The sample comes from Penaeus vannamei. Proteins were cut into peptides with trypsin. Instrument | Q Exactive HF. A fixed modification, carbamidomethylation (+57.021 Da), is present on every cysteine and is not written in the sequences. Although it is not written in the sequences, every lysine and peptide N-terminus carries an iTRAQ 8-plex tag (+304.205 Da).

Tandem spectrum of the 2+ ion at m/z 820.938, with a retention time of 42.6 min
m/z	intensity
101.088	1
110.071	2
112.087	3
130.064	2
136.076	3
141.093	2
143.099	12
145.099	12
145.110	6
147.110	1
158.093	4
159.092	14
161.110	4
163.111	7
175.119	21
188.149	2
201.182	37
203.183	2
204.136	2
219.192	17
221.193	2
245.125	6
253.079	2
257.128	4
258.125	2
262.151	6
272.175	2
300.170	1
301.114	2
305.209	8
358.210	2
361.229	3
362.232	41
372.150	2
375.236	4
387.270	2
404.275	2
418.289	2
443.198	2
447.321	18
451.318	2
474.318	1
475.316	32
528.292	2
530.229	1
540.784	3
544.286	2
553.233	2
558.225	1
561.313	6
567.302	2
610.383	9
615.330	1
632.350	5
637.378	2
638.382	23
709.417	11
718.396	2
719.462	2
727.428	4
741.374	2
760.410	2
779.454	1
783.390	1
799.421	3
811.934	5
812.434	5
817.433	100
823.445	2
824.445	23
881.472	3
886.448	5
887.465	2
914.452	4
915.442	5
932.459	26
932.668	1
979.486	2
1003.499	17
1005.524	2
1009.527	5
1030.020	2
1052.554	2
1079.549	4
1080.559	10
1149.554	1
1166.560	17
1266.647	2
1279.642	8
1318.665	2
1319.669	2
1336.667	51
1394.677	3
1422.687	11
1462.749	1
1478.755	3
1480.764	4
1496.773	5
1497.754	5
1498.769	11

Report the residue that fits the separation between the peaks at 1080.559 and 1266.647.
Measured gap 186.088 versus residue mass 186.079: a match to tryptophan (W).

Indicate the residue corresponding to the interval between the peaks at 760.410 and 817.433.
A residue mass of 57.021, that of glycine (G), matches the observed gap of 57.023.

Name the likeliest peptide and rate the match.
1. GLYAN[+0.9840]GQAWLSR | 0.99

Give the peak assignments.
817.433 → y7
362.232 → b1
475.316 → b2
932.459 → y8
824.445 → b5
638.382 → b3
175.119 → y1
447.321 → a2
1003.499 → y9
1166.560 → y10
159.092 → immonium W
709.417 → b4
1080.559 → b8
610.383 → a3
1279.642 → y11
262.151 → y2
245.125 → y2-NH3
561.313 → y4
812.434 → p-NH3++
915.442 → y8-NH3
1009.527 → b7
811.934 → p-H2O++
632.350 → y5
375.236 → y3
914.452 → y8-H2O
158.093 → y1-NH3
136.076 → immonium Y
799.421 → y7-H2O
112.087 → immonium R-NH3
881.472 → b6
358.210 → y3-NH3
372.150 → internal AN[+0.9840]GQ
544.286 → y4-NH3
258.125 → internal AW
301.114 → internal N[+0.9840]GQ
760.410 → y6
1266.647 → b9
272.175 → internal WL-CO
615.330 → y5-NH3
300.170 → internal WL

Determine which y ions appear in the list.
y1, y2, y3, y4, y5, y6, y7, y8, y9, y10 and y11.

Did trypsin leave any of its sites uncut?
Missed sites: 0.

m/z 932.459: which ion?
m/z 932.459 = y8; the last 8 residues (NGQAWLSR), charge 1+.